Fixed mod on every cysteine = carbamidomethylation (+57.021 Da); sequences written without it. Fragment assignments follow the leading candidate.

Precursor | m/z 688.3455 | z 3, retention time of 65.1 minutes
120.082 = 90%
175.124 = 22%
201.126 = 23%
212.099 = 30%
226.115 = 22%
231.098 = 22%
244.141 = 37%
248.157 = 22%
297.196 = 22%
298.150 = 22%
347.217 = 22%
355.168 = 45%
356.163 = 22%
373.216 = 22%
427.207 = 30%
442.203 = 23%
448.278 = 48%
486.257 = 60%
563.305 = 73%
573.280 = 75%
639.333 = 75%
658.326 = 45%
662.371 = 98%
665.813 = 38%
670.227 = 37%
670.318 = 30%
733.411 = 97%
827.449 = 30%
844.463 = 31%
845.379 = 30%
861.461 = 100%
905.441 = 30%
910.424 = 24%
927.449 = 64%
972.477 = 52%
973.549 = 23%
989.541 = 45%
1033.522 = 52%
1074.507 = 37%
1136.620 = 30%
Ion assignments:
- y2, 248.157
- y4, 448.278
- y5, 563.305
- y6, 662.371
- y7, 733.411
- y8, 861.461
- y9, 989.541
- b4, 486.257
- b5, 573.280
- b8, 927.449
- b9, 1074.507
- b11++, 665.813
- b2-H2O, 226.115
- b8-NH3, 910.424
- internal TV, 201.126
- immonium F, 120.082
Best match: DKIESPEQFQQAVDTVTK
Conf.: 99%
Modified residues: none | Calculated monoisotopic mass: 2062.0219 Da | Precursor error: -3.5 ppm | Bond coverage: 10 of 17 | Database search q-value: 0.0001 | Neutral mass: 2062.015 Da

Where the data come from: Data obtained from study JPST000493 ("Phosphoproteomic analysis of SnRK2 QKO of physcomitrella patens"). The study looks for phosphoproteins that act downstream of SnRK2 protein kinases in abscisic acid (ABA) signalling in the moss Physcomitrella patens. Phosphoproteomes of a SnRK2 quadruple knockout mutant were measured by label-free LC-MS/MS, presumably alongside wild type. Sample details: organism: Physcomitrella patens. Cleaved with trypsin. Spectra from TripleTOF 5600.